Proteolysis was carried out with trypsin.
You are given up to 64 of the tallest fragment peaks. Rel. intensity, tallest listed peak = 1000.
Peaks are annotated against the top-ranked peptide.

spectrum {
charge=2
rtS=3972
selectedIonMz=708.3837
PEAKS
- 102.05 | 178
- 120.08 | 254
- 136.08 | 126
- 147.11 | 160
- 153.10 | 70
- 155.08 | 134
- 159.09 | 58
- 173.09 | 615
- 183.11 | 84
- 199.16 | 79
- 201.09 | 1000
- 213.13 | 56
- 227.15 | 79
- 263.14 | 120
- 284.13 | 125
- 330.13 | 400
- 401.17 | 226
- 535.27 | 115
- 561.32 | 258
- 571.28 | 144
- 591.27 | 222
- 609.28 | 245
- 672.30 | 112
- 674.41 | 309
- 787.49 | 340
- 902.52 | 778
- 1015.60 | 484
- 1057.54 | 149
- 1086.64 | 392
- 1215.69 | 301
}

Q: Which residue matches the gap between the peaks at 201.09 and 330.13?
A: The difference is 129.04, which corresponds to glutamate (E), residue mass 129.04.

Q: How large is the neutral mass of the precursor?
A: 1414.753 Da, where the mass equals 2 times (m/z − 1.00728).

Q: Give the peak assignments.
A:
* 102.05 = E immonium
* 173.09 = a2
* 201.09 = b2
* 330.13 = b3
* 401.17 = b4
* 561.32 = y5
* 674.41 = y6
* 787.49 = y7
* 902.52 = y8
* 1015.60 = y9
* 1086.64 = y10
* 1215.69 = y11

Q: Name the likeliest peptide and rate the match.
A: AEEALDLIVDSIK, probability 99%

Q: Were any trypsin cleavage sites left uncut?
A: No.

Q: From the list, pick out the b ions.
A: b2, b3 and b4.

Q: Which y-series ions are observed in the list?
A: y5, y6, y7, y8, y9, y10 and y11.

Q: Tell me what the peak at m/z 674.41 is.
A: That peak, m/z 674.41, is y6: the last 6 residues (IVDSIK), charge 1+.